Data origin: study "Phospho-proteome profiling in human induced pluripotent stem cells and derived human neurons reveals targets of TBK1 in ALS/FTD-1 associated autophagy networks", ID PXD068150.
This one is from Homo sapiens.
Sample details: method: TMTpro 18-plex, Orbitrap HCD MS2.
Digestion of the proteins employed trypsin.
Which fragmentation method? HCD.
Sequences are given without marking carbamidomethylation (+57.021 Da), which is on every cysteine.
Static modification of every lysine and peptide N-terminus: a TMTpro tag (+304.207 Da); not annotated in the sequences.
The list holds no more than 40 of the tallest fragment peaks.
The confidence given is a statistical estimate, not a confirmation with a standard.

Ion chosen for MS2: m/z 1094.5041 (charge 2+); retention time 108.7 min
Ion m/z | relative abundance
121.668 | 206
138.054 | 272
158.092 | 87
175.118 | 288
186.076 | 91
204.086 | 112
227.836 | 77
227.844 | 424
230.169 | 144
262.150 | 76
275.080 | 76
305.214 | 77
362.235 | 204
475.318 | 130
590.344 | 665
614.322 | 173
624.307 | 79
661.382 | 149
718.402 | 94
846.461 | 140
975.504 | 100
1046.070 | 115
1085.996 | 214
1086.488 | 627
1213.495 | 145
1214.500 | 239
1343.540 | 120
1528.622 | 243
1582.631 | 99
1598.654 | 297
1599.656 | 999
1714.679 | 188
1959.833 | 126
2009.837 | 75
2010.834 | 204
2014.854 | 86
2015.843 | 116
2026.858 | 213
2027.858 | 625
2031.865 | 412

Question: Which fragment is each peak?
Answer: y1 +R 175.118; y2 +S 262.150; y5 +NFT 624.307; y10 1213.495; y14 1598.654; b1 +G 362.235; b2 +L 475.318; b3 +D 590.344; b4 +A 661.382; b5 +G 718.402; b6 +Q 846.461; b7 +E 975.504; y1-17 158.092; p-17^2 1085.996; intact tag 305.214

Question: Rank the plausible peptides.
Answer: GLDAGQENNSNCNFTSR
ID confidence: 99%
Next best: none in contention

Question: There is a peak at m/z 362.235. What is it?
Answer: m/z 362.235 is assigned as b1, that is, the first residue (G), charge 1+.

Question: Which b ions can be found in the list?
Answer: b1, b2, b3, b4, b5, b6 and b7.

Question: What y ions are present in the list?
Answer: y1, y2, y5, y10 and y14.